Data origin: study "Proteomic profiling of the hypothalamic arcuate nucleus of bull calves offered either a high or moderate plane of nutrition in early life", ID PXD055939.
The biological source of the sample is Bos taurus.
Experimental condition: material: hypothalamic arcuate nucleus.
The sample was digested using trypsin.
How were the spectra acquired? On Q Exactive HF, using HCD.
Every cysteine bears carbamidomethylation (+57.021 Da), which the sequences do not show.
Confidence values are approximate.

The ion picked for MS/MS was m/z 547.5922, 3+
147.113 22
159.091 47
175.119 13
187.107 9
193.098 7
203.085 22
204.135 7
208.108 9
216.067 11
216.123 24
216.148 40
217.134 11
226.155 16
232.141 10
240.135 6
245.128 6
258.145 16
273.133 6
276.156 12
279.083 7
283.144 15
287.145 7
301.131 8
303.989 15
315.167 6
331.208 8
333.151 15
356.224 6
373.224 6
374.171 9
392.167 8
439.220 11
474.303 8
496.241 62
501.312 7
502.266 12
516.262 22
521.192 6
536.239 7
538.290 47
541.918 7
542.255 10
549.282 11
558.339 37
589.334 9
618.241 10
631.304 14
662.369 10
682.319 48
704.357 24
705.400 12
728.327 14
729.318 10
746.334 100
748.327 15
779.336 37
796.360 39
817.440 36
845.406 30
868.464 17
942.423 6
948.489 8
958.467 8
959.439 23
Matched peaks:
  147.113 y1
  276.156 y2
  439.220 y3
  496.241 y4
  682.319 y5
  796.360 y6
  226.155 b2
  373.224 b3
  502.266 b4
  631.304 b5
  746.334 b6
  845.406 b7
  959.439 b8
  258.145 y2-H2O
  333.151 y5-NH3++
  779.336 y6-NH3
  748.327 y12-NH3++
  728.327 b6-H2O
  729.318 b6-NH3
  942.423 b8-NH3
  541.918 precursor-NH3+++
  217.134 internal PF-CO
  245.128 internal PF
  273.133 internal NW-CO
  301.131 internal NW
  374.171 internal PFE
  618.241 internal PFEED
  159.091 immonium W
  542.255 precursor-NH3+++ iso1
Likeliest peptide: KPFEEDVNWGYEK
Probability correct: 0.99
Modified residues: none
Molecular formula: C76H105N17O24
Theoretical neutral mass: 1639.7518 Da
Matched intensity: 55%
Organism: Bos taurus
Measured neutral mass: 1639.755 Da
Order not fixed by the main ion series: K1-P2
Looks chimeric with: M(+15.99)MLDDIVSR (2+), giving y1 175.119, b2 279.083, b3 392.167, y4 474.303, y5 589.334, y6 704.357, y7 817.440